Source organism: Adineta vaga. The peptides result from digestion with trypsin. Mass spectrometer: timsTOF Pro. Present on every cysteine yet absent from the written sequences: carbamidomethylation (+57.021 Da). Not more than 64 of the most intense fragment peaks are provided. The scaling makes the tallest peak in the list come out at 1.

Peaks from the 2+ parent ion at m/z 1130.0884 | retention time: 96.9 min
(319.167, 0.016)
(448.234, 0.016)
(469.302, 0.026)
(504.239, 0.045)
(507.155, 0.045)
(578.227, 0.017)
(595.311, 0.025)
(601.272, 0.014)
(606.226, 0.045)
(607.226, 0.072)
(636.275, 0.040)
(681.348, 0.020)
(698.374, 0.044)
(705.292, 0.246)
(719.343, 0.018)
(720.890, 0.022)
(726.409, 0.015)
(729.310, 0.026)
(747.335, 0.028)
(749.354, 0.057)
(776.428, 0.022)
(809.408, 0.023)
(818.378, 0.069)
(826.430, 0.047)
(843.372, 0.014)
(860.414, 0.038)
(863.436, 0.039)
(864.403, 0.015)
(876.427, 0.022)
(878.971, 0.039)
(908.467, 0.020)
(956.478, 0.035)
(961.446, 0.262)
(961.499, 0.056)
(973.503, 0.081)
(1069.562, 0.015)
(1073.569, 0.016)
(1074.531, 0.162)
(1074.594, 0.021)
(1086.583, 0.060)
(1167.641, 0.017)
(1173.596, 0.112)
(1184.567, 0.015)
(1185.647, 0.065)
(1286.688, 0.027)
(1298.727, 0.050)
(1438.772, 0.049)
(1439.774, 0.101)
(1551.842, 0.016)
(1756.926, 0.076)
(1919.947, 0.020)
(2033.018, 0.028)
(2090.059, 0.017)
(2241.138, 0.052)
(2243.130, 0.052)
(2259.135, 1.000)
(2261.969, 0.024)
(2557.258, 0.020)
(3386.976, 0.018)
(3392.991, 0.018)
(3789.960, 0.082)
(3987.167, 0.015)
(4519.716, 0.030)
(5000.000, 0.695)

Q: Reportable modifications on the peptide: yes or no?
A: No.

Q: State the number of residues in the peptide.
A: The peptide has 19 residues.

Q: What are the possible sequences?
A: ILLENDQFIVLPDIMWDGK, probability 99%

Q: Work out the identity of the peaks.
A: 319.167: y_3+, 636.275: y_5+, 749.354: y_6+, 864.403: y_7+, 961.446: y_8+, 1074.531: y_9+, 1173.596: y_10+, 1286.688: y_11+, 1919.947: y_16+, 2033.018: y_17+, 1073.569: y_18++, 469.302: b_4+, 698.374: b_6+, 826.430: b_7+, 973.503: b_8+, 1086.583: b_9+, 1185.647: b_10+, 1298.727: b_11+, 681.348: b_6-NH3+, 809.408: b_7-NH3+, 956.478: b_8-NH3+, 1069.562: b_9-NH3+, 1167.641: b_10-H2O+

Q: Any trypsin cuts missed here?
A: None present.

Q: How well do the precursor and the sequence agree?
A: The calculated value is m/z 1130.0901, and the resulting error is -1.5 ppm.